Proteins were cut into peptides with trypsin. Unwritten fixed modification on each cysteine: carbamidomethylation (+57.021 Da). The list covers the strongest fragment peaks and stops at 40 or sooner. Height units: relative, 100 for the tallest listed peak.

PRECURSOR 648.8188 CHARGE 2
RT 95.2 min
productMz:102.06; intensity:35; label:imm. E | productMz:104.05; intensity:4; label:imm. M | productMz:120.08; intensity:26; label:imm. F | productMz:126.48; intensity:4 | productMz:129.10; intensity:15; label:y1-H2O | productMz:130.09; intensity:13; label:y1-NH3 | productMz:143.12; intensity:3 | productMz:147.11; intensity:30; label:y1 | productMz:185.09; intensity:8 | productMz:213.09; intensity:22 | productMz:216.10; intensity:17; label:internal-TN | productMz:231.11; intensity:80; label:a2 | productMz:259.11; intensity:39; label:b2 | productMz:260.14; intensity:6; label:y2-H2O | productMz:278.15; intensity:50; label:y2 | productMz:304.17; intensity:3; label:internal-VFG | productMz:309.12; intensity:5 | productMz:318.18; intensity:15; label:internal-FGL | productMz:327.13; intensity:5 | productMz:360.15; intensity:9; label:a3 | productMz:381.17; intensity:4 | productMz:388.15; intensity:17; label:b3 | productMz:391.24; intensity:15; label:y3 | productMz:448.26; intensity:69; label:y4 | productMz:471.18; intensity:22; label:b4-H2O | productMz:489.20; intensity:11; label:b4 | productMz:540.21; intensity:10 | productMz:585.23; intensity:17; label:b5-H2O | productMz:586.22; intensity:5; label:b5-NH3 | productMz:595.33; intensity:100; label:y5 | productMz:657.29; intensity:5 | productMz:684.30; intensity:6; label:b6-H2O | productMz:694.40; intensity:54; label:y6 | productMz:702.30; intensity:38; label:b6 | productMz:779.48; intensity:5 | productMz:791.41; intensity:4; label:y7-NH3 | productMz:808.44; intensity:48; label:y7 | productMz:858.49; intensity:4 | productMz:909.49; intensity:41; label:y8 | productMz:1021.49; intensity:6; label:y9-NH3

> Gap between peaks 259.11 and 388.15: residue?
The two peaks differ by 129.04; this matches glutamate (E), residue mass 129.04.

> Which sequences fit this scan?
(-17.03)-QFETNVFGLMK
Conf.: 0.99

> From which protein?
NAD(P)-binding protein (SMACR_08709, A0A8S8ZPM6), residues 116 to 126.

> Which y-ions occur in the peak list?
y1, y2, y3, y4, y5, y6, y7 and y8.

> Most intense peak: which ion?
It is y5 at m/z 595.33: the last 5 residues (FGLMK), charge 1+.

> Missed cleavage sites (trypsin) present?
Count: 0.